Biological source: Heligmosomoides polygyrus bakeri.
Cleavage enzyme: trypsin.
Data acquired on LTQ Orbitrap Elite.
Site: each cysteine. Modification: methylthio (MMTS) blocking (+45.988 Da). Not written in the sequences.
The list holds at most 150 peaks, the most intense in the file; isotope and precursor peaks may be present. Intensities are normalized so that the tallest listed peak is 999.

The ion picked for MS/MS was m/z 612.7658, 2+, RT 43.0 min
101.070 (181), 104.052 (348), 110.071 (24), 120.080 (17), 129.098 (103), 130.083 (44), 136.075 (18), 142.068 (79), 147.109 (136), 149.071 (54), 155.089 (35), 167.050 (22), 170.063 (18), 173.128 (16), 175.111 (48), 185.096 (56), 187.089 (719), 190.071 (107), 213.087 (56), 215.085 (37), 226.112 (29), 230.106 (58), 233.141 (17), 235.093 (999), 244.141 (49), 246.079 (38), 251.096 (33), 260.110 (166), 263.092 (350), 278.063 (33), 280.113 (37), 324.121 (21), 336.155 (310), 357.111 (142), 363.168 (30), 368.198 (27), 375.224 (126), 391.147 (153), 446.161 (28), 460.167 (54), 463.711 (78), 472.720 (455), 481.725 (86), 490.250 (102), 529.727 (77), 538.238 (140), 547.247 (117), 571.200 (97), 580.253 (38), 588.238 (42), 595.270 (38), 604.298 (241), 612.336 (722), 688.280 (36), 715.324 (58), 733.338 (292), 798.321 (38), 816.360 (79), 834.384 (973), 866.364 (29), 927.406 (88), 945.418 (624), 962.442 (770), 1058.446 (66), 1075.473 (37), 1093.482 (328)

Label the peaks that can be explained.
375.224: y3 +LDK | 490.250: y4 +D | 604.298: y5 +N | 733.338: y6 +E | 834.384: y7 +T | 962.442: y8 +Q | 481.725: y8 2+ | 1093.482: y9 +M | 547.247: y9 2+ | 263.092: b2 +MM | 391.147: b3 +Q | 715.324: y6-H2O | 945.418: y8-NH3 | 472.720: y8-H2O 2+ | 1075.473: y9-H2O | 538.238: y9-H2O 2+ | 235.093: a2 | 460.167: TEND internal | 101.070: Imm-Q | 104.052: Imm-M

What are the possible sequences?
MMQTENDLDK
P(correct): 99%

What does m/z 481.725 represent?
The peak at m/z 481.725 is y8 2+: the last 8 residues (QTENDLDK), charge 2+.